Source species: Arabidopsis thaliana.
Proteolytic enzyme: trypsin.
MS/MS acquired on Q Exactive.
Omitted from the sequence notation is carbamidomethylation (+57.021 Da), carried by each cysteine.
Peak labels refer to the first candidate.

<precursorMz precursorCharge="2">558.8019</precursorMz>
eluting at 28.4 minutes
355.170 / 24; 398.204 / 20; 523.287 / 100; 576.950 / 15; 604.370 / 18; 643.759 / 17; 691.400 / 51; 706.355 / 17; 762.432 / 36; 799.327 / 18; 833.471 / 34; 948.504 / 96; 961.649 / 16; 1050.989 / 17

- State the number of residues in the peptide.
  It contains 12 residues.

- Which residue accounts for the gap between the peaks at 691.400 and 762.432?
  Gap of 71.032 observed, consistent with residue mass 71.037 for alanine (A).

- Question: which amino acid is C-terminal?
  Residue: lysine (K).

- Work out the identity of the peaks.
  y6: 604.370
y7: 691.400
y8: 762.432
y9: 833.471
y10: 948.504
y11^2+: 523.287

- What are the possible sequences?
  APDAASVASSIK [very strong]

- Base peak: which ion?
  Identity of m/z 523.287: y11^2+ - the last 11 residues (PDAASVASSIK), charge 2+.

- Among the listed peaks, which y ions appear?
  y6, y7, y8, y9, y10 and y11.